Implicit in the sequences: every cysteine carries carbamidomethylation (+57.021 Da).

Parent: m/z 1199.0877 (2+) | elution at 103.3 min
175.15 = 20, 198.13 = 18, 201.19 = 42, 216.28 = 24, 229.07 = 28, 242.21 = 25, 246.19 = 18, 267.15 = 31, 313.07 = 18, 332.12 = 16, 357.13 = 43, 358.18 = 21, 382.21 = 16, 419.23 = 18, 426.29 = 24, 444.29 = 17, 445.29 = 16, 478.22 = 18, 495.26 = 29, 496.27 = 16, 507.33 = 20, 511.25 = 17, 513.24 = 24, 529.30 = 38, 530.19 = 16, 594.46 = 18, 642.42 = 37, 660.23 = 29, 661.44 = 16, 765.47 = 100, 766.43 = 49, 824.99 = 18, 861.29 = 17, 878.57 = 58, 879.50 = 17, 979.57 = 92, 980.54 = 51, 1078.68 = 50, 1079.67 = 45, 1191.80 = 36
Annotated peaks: y7+ 765.47 | y9+ 979.57 | y8+ 878.57 | y9+ iso1 980.54 | y10+ 1078.68 | y7+ iso1 766.43 | b3+ 357.13 | a2+ 201.19 | y11+ 1191.80 | b2+ 229.07 | b5-H2O+ 513.24 | b4-H2O+ 426.29 | y4+ 507.33 | y1+ 175.15 | y5+ 594.46 | b4+ 444.29 | y8+ iso1 879.50
Sequences that fit:
- DLQSSFPSQSEIVTLGNSFQGR, very strong, 99%
PTMs: none | Theoretical neutral mass: 2396.1608 Da | Precursor error: +0.0 ppm | Share of listed intensity explained: 57% | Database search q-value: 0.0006 | Protein's organism: Fusarium oxysporum | Precursor neutral mass: 2396.161 Da | Order taken from the database: D1-L2, S5-E11, G16-N17, F19-G21

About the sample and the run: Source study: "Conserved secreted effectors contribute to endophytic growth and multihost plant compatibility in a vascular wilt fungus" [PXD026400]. The sample originates from Fusarium oxysporum f. sp. lycopersici 4287. Sample conditions: strain: 4287; extract: secreted proteins, 3 kDa cutoff concentrate, in-gel trypsin digest. Proteolytic enzyme: trypsin. The data come from LTQ Orbitrap Elite. Fragment tolerance: 0.5 m/z.